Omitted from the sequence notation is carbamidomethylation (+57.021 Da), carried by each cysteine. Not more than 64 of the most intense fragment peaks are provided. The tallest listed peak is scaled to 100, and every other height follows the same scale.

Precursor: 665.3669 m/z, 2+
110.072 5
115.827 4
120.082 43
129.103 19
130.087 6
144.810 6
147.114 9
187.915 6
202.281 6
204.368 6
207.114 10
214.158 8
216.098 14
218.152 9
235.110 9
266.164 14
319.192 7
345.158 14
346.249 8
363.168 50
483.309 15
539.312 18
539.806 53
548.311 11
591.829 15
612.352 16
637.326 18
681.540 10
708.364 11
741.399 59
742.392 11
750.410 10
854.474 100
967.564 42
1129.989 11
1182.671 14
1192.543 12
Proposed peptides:
1. FSQILEEHKAK (very high, 99%)
Chemical formula: C60H96N16O18
Monoisotopic mass: 1328.7089 Da
Precursor error: +7.8 ppm
Explained intensity: 81%
Neutral mass: 1328.719 Da
Annotation:
immonium H 110.072
immonium F 120.082
y1-H2O 129.103
y1-NH3 130.087
y1 147.114
a2 207.114
int. SQ 216.098
y2 218.152
b2 235.110
int. HK 266.164
b3-H2O 345.158
y3 346.249
b3 363.168
y4 483.309
y9-H2O++ 539.312
y9-NH3++ 539.806
y9++ 548.311
y10++ 591.829
y5 612.352
y6 741.399
y7 854.474
y8 967.564
y10 1182.671

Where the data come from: Sample source (organism): Homo sapiens. Fragmentation type: HCD.